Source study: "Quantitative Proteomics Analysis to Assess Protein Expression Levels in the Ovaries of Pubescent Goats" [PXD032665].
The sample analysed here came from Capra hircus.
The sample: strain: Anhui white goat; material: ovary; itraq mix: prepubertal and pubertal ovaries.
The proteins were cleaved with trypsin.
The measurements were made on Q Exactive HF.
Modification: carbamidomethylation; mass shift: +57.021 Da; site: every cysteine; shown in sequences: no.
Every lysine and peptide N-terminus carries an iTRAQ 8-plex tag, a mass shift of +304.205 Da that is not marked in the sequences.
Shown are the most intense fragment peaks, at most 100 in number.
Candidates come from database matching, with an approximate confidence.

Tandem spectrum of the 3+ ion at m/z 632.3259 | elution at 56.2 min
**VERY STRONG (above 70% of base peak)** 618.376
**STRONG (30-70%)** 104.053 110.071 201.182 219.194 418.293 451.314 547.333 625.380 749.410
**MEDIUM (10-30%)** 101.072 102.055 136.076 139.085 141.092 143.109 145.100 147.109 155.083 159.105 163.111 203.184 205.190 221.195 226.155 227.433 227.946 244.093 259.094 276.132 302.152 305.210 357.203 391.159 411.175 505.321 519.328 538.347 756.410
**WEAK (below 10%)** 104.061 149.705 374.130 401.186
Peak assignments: 451.314 (y1) | 538.347 (y2) | 625.380 (y3) | 756.410 (y4) | 418.293 (b1) | 547.333 (b2) | 618.376 (b3) | 749.410 (b4) | 244.093 (int. QD) | 276.132 (int. FQ) | 391.159 (int. FQD) | 102.055 (imm(E)) | 104.053 (imm(M)) | 305.210 (intact tag)
Sequence: LEAMFQDMSSK - 90%
Modifications: only the fixed ones
Formula: C68[13C]14H135N19[15N]2O25S2
Precursor error: -12.2 ppm
Intensity explained: 52%
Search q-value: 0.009
Neutral mass: 1893.956 Da
Residues the ladder does not order: F5-D7